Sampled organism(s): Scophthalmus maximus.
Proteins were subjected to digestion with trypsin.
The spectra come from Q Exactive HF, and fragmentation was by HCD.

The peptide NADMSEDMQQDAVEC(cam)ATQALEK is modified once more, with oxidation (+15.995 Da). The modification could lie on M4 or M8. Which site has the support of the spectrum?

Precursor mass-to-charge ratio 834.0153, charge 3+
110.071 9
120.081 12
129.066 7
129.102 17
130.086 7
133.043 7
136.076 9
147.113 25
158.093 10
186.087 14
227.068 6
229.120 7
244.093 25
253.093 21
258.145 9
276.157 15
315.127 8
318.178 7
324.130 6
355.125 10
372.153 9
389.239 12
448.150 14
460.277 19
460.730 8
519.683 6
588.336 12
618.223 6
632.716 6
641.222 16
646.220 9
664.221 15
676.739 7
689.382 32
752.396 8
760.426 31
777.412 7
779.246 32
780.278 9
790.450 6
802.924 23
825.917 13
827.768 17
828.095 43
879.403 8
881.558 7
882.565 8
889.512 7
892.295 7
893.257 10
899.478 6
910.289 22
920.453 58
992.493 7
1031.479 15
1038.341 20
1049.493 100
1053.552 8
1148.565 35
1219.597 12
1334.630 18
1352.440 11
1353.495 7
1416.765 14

With the modification at M4, the peptide reads NADM(ox)SEDMQQDAVEC(cam)ATQALEK. Ion evidence (b4 at 448.150, b6 at 664.221 and b7 at 779.246) fits M4, not M8.

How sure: confident
Assignments: y1-H2O (129.102), y1-NH3 (130.086), immonium C(cam) (133.043), y1 (147.113), a2 (158.093), b2 (186.087), int. VE (229.120), int. QD (244.093), y2-H2O (258.145), y2 (276.157), int. QDA (315.127), int. QQD (372.153), y3 (389.239), b4 (448.150), y4 (460.277), y8(2+) (460.730), y5 (588.336), b6-H2O (646.220), b6 (664.221), y6 (689.382), y7 (760.426), b7 (779.246), b8-H2O (892.295), b8-NH3 (893.257), b8 (910.289), y8 (920.453), y9-H2O (1031.479), b9 (1038.341), y9 (1049.493), y10 (1148.565), y11 (1219.597), y12 (1334.630)
Apparently also in the isolation window: DHADNNIVIM(ox)LVGNK (2+, m/z 834.92): b2 (253.093), y3 (318.178), b3 (324.130), y7 (790.450), y8 (889.512)